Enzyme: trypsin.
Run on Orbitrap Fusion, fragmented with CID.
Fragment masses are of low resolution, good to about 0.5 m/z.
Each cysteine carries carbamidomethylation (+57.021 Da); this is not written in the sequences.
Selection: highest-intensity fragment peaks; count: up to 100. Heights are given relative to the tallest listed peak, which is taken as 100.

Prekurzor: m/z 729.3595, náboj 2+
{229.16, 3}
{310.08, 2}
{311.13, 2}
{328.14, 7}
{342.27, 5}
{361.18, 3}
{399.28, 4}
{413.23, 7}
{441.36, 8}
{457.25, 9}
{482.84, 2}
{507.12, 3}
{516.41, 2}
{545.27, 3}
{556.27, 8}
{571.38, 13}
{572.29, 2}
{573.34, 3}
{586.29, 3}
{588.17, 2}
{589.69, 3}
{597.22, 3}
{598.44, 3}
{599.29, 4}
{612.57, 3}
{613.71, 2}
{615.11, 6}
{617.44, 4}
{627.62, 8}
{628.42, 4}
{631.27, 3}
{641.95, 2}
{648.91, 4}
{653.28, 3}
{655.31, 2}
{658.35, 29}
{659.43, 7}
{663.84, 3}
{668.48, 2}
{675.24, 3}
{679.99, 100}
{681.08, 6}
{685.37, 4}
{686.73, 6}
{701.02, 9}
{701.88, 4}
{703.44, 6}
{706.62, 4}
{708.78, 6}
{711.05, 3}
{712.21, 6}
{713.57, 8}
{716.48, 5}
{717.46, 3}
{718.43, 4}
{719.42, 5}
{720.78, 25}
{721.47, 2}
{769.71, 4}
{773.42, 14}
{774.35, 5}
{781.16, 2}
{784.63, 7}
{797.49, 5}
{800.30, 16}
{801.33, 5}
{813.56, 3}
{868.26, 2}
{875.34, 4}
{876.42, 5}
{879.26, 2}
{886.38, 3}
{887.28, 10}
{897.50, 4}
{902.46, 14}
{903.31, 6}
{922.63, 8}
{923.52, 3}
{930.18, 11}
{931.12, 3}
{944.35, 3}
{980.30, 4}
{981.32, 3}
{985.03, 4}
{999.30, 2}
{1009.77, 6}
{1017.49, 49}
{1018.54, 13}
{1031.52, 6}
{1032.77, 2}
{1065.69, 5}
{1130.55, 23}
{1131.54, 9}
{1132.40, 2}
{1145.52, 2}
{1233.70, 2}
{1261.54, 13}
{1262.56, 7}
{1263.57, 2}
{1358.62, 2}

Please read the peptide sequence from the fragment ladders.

In neutral form, the 2+ precursor at m/z 729.3595 has a mass of 1456.704 Da.

Here is the y series, read from the C-terminus and starting from water plus a proton (19.018):
y 361.18: +342.16 = a gap that could be R + W
y 571.38: +210.20 = a gap that could be L/I + P
y 658.35: +86.97 = S
y 773.42: +115.07 = D
y 902.46: +129.04 = E
y 1017.49: +115.03 = D
y 1130.55: +113.06 = L/I
y 1261.54: +130.99 = M
y 1358.62: +97.08 = P
MH+ minus the last y ion: 99.09 = V

b ladder, read from the N-terminal end, beginning with a proton (1.007):
b 328.14: +327.13 = a stretch of undetermined residues
b 441.36: +113.22 = L/I
b 556.27: +114.91 = D
b 685.37: +129.10 = E
b 800.30: +114.93 = D
b 887.28: +86.98 = S

These steps get as far as VPMLDEDS(210.20 Da)(342.16 Da), leaving the gaps open. I and L are not distinguished.

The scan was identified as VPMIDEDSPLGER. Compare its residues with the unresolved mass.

- PL: calculated 210.137, observed 210.20
- GER: calculated 342.165, observed 342.16
Calculated mass 1456.687 Da; observed 1456.704 Da.

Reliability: high
Peak annotations: b3-H2O = 310.08 | b3 = 328.14 | y3 = 361.18 | a4 = 413.23 | b4 = 441.36 | y4-NH3 = 457.25 | b5 = 556.27 | y5 = 571.38 | y5 13C = 572.29 | y6 = 658.35 | y6 13C = 659.43 | y12++ = 679.99 | b6 = 685.37 | y7 = 773.42 | y7 13C = 774.35 | b7 = 800.30 | b7 13C = 801.33 | b8 = 887.28 | y8 = 902.46 | y8 13C = 903.31 | y9 = 1017.49 | y9 13C = 1018.54 | y10 = 1130.55 | y10 13C = 1131.54 | y11 = 1261.54 | y11 13C = 1262.56 | y12 = 1358.62